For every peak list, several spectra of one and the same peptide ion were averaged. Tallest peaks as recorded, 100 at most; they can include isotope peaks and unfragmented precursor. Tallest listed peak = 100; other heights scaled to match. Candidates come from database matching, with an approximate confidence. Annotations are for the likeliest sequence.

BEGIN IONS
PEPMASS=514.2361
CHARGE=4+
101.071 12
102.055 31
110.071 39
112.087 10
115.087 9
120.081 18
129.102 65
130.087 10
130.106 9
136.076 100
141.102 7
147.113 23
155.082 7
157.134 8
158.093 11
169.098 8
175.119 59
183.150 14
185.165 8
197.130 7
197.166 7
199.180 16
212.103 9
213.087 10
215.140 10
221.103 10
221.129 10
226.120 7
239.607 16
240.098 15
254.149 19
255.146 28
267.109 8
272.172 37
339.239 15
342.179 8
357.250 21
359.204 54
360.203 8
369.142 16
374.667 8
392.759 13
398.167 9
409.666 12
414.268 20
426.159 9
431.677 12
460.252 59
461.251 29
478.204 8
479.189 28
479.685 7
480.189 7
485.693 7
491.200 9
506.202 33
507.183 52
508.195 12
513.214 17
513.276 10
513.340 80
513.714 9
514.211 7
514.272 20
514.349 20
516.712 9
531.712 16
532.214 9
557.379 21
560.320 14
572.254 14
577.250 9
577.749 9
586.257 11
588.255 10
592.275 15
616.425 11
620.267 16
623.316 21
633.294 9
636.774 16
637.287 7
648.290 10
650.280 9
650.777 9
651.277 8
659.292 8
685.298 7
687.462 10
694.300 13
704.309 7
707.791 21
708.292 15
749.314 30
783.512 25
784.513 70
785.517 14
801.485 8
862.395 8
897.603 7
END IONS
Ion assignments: 136.08 imm Y | 460.25 y4 | 175.12 y1 | 359.20 y3 | 507.18 b4-NH3 | 110.07 imm H | 272.17 y2 | 506.20 b4-H2O | 102.06 imm E | 461.25 y4 M+1 | 255.15 y2-NH3 | 623.32 y5 | 707.79 b12-NH3 2+ | 620.27 b5-NH3 | 369.14 b3-H2O | 240.10 b2-H2O | 708.29 b12-NH3 2+ M+1 | 101.07 a1 | 508.20 b4-NH3 M+1 | 158.09 y1-NH3 | 586.26 b10-NH3 2+ | 112.09 imm R-NH3 | 650.28 b11-H2O 2+ | 650.78 b11-H2O 2+ M+1 | 659.29 b11 2+ | 651.28 b11-H2O 2+ M+2 | 267.11 EH internal | 342.18 y3-NH3 | 360.20 y3 M+1
Candidate sequences: {"QEEHIELIASENYTSPR, carrying a potassium ion in place of a proton (+37.956 Da) at an undetermined site": 0.99}
Protein: Serine hydroxymethyltransferase (glyA, P0A825); Position in protein: 26-42

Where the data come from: Organism(s): Escherichia coli. For these spectra the fragmentation method was HCD.